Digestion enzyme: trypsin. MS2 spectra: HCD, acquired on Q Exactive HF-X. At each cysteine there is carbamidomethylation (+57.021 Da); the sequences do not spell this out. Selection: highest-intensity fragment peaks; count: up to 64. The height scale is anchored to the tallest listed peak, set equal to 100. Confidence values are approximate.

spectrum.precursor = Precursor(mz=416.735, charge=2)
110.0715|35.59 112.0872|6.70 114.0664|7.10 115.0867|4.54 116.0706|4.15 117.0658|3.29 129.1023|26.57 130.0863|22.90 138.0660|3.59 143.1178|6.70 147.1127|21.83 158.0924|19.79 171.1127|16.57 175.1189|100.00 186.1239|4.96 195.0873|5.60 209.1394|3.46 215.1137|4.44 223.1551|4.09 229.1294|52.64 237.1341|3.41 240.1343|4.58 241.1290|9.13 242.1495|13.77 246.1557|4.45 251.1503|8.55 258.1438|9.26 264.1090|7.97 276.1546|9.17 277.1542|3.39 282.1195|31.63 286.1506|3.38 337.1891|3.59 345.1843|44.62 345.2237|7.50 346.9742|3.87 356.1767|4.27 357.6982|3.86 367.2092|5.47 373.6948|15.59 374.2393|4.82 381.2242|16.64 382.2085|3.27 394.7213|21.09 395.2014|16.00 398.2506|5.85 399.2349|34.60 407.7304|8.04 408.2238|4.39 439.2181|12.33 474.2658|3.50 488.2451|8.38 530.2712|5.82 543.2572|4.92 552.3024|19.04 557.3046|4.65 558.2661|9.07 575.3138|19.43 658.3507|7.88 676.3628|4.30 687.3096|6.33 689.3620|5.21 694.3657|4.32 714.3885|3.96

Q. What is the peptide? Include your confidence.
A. TRTELGR
Confidence in the match: 95%

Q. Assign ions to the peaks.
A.
| m/z | ion |
|---|---|
| 175.1189 | y1 |
| 345.2237 | y3 |
| 474.2658 | y4 |
| 575.3138 | y5 |
| 488.2451 | b4 |
| 658.3507 | b6 |
| 158.0924 | y1-NH3 |
| 215.1137 | y2-NH3 |
| 557.3046 | y5-H2O |
| 714.3885 | y6-NH3 |
| 357.6982 | y6-NH3^2 |
| 241.1290 | b2-NH3 |
| 407.7304 | parent-H2O^2 |
| 408.2238 | parent-NH3^2 |
| 112.0872 | imm R-NH3 |

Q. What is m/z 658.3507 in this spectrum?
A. m/z 658.3507 corresponds to b6, i.e. the first 6 residues (TRTELG), charge 1+.